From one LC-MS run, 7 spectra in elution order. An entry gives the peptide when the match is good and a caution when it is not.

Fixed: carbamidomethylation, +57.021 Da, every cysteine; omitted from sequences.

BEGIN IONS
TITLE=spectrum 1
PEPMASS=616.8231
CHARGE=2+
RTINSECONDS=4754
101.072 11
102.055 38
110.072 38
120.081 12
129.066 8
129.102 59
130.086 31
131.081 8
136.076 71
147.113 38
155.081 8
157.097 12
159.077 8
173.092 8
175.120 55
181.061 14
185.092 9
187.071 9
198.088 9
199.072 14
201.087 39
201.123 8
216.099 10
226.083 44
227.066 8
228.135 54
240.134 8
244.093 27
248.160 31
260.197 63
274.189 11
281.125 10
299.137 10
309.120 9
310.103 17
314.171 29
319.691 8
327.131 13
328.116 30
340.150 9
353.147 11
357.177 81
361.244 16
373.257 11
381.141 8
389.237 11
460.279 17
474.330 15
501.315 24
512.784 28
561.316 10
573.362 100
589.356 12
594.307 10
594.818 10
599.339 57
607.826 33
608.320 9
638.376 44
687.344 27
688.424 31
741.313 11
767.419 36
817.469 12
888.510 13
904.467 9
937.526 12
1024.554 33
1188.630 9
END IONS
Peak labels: 129.102: y1-18, 147.113: y1, 102.055: Imm-E, 130.086: y1-17, 248.160: y2, 688.424: y6, 328.116: b3-17, 361.244: y3, 474.330: y4, 888.510: y8, 327.131: b3-18, 817.469: y7, 589.356: y5, 101.072: a1
Candidate: QESAEVDILTK (0.90); alternatively QSEAEVDILTK (0.10)
Two adjacent residues could be the other way round.
Residues whose order the peaks leave open: Q1-S3
Further peaks fit a co-eluting peptide: ENTEGEYSGLEHQVVR, charge 3, m/z 616.29; its peaks: 175.120: y1, 244.093: b2, 274.189: y2, 373.257: y3, 501.315: y4, 638.376: y5, 767.419: y6, 937.526: y8, 1024.554: y9

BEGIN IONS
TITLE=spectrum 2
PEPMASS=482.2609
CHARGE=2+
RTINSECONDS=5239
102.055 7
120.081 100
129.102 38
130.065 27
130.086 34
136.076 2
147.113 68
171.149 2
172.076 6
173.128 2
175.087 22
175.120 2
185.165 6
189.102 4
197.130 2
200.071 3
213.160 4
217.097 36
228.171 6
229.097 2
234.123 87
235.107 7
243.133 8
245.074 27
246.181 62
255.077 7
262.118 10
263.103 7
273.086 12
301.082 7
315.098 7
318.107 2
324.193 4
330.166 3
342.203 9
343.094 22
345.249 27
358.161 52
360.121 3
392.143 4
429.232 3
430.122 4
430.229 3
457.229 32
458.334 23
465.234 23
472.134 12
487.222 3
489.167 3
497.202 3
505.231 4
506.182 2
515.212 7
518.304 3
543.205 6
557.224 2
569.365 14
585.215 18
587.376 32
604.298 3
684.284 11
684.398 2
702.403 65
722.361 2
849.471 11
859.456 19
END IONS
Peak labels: none made
Candidate: none found

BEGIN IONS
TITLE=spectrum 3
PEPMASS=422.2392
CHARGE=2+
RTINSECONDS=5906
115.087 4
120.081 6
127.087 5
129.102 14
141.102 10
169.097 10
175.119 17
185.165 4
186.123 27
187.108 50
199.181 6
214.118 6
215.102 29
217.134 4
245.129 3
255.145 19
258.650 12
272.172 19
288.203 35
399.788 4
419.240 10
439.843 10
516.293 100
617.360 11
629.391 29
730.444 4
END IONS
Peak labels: 516.293: y4, 187.108: a2, 215.102: b2, 255.145: y2-17, 272.172: y2, 175.119: y1, 258.650: y4^2+, 419.240: y3, 120.081: Imm-F, 217.134: PF-28 internal, 245.129: PF internal
Candidate: DVIPFPR (0.90)
Residues whose order the peaks leave open: D1-V2

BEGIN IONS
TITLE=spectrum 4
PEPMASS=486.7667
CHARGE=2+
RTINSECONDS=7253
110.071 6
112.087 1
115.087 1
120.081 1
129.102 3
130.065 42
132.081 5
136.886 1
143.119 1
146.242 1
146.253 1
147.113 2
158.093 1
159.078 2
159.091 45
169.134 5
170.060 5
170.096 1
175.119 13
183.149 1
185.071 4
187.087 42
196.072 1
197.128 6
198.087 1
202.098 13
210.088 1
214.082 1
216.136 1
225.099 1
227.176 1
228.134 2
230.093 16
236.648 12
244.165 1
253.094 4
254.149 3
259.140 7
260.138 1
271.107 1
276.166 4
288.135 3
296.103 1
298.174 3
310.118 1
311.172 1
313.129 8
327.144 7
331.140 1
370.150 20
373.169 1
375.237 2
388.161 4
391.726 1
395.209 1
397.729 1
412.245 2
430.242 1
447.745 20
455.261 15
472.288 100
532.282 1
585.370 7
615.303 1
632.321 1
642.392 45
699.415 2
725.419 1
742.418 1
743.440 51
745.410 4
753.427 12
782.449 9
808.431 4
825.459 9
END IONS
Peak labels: 472.288: y4, 370.150: b3-18, 455.261: y4-17, 175.119: y1, 236.648: y4^2+, 585.370: y5, 745.410: y6, 388.161: b3, 298.174: LPS internal, 375.237: y3, 228.134: b2, 158.093: y1-17, 112.087: Imm-R-17
Candidate: QVCLPSLR (0.45)

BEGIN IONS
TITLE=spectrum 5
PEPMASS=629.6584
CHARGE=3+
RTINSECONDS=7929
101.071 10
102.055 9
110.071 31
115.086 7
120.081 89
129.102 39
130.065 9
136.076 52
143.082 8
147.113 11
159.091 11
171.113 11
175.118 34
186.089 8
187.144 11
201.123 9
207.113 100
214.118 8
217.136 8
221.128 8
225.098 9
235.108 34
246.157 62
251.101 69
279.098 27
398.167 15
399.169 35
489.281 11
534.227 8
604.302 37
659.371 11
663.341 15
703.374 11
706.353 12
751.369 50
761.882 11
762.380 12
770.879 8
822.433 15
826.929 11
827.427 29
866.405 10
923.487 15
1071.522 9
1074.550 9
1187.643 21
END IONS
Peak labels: none made
Candidate: not identified

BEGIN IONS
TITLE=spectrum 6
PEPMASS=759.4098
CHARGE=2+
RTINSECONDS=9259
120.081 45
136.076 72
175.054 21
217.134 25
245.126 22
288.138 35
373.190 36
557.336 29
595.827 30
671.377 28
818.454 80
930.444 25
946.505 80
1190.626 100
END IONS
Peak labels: 1190.626: y10, 818.454: y7, 946.505: y8, 120.081: Imm-F, 595.827: y10^2+, 557.336: y5, 671.377: y6, 245.126: y2-17
Candidate: LDVPFQFNPVVSR (0.90)
Residues whose order the peaks leave open: L1-V3, P4-F5, P9-R13

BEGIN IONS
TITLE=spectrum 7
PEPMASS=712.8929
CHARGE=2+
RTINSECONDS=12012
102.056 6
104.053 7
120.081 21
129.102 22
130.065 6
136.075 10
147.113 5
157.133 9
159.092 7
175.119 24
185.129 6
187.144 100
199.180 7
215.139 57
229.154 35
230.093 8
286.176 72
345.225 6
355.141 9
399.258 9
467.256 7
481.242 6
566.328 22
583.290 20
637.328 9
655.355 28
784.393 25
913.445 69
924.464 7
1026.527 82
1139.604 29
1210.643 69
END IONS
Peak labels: none made
Candidate: unassigned

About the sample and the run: Digested with trypsin. Instrument for these spectra: Q Exactive.